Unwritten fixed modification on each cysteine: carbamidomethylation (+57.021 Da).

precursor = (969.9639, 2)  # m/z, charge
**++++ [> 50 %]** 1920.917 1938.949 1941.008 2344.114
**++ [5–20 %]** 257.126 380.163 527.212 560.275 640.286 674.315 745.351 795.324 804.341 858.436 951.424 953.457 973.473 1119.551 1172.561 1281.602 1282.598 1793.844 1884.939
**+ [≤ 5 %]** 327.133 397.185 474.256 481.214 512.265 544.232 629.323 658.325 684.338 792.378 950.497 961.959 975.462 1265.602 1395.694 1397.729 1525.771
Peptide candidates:
1. QQSAELYFNLANSYYK (very strong)
Modified residues: none; Chemical formula: C89H127N21O28; Precursor mass error: -1.4 ppm; Share of listed intensity explained: 23%; Bonds covered: 8 of 15; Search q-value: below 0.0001; Neutral mass: 1937.913 Da; Residues whose order the peaks leave open: S3-E5, F8-N9, S13-K16
Ion assignments:
- b2, 257.126
- b3-NH3, 327.133
- b4-H2O, 397.185
- b5-NH3, 527.212
- b5, 544.232
- y4, 560.275
- b6-NH3, 640.286
- y5, 674.315
- y6, 745.351
- y7, 858.436
- y9, 1119.551
- b11, 1265.602
- y10, 1282.598
- y11, 1395.694
- y15-NH3, 1793.844

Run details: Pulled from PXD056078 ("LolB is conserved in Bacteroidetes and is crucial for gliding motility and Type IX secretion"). Sample species: Flavobacterium johnsoniae. For digestion, trypsin was used. MS instrument: timsTOF Pro.